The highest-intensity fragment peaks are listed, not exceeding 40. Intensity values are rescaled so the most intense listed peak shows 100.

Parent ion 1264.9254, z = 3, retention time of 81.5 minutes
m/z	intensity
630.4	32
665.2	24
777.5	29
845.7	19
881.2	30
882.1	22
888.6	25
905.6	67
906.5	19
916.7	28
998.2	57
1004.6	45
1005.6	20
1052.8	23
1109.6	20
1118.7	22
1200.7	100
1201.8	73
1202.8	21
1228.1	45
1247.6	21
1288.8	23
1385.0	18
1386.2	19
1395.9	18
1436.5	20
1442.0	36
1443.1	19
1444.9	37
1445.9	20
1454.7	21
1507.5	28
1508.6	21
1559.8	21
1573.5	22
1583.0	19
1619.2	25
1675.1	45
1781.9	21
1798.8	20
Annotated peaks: {"y6": 630.4, "y7": 777.5, "y8": 905.6, "y9": 1004.6, "y11": 1200.7, "y12 2+": 665.2, "y15 2+": 845.7, "y16 2+": 881.2, "y17 2+": 916.7, "y18 2+": 998.2, "y26 2+": 1385.0, "y27 2+": 1442.0, "y28 2+": 1507.5, "b13": 1454.7, "b17": 1798.8, "b20 2+": 1052.8, "b27 2+": 1444.9, "y8-NH3": 888.6, "b17-NH3": 1781.9, "b26-H2O 2+": 1386.2, "b29-H2O 2+": 1573.5, "y8 M+1": 906.5, "y9 M+1": 1005.6, "y11 M+1": 1201.8}
Candidates:
- TFDTSDLMNNSLDSGSIYAAMDDQPVVQFAINQGK - 0.90
Monoisotopic mass: 3791.7295 Da
Precursor error: +6.6 ppm
Matched intensity: 68%
Bonds covered: 14 of 34
Order not shown by the fragments: T1-L7, N10-D13, S14-I17, M21-D23, P25-V26, A30-K35

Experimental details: The study covers Streptococcus agalactiae FSL S3-026 and Streptococcus dysgalactiae subsp. equisimilis SK1249. Protease for the digest: trypsin. Fragment tolerance: 0.5 m/z.